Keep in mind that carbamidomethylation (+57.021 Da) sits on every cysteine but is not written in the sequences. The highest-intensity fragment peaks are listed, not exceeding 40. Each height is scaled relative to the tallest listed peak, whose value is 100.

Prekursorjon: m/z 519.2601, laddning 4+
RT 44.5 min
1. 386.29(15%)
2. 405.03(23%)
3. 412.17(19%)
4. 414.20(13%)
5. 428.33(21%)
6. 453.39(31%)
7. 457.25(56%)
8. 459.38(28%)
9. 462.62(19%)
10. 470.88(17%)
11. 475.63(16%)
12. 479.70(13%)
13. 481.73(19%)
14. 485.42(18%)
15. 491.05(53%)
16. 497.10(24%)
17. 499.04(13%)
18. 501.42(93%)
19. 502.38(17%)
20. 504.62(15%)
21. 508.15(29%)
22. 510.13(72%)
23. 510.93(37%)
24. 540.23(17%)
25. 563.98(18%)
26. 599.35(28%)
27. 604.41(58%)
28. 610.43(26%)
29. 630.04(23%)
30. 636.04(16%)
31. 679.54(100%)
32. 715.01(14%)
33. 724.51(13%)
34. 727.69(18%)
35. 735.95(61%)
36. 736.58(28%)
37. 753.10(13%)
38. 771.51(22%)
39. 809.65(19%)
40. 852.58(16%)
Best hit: LNEEKEKNDEQLFANPR (prob. 90%)
Modified residues: none; Mass error: -0.7 ppm; Intensity explained: 34%; Bonds covered: 4 of 16; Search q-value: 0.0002; Source protein: DNA ligase (ligA, A6QID2); Protein positions: 178-194; Species: Staphylococcus aureus; Observed mass: 2073.011 Da; Order not fixed by the main ion series: L1-Q11, N15-R17
Fragment annotation:
1. 386.29(15%) "y3+"
2. 405.03(23%) "?"
3. 412.17(19%) "?"
4. 414.20(13%) "?"
5. 428.33(21%) "?"
6. 453.39(31%) "b11+++"
7. 457.25(56%) "y4+"
8. 459.38(28%) "?"
9. 462.62(19%) "?"
10. 470.88(17%) "?"
11. 475.63(16%) "?"
12. 479.70(13%) "?"
13. 481.73(19%) "?"
14. 485.42(18%) "?"
15. 491.05(53%) "b12+++"
16. 497.10(24%) "?"
17. 499.04(13%) "?"
18. 501.42(93%) "?"
19. 502.38(17%) "?"
20. 504.62(15%) "?"
21. 508.15(29%) "?"
22. 510.13(72%) "?"
23. 510.93(37%) "?"
24. 540.23(17%) "?"
25. 563.98(18%) "?"
26. 599.35(28%) "?"
27. 604.41(58%) "y5+"
28. 610.43(26%) "?"
29. 630.04(23%) "?"
30. 636.04(16%) "?"
31. 679.54(100%) "b11++"
32. 715.01(14%) "?"
33. 724.51(13%) "?"
34. 727.69(18%) "?"
35. 735.95(61%) "b12++"
36. 736.58(28%) "?"
37. 753.10(13%) "?"
38. 771.51(22%) "?"
39. 809.65(19%) "b13++"
40. 852.58(16%) "?"

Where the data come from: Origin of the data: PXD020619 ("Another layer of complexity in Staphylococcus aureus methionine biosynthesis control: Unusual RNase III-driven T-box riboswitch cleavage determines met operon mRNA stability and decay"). Species: Staphylococcus aureus subsp. aureus str. Newman. Digestion enzyme: trypsin. Fragmentation was done with CID. Fragment tolerance: 0.5 m/z.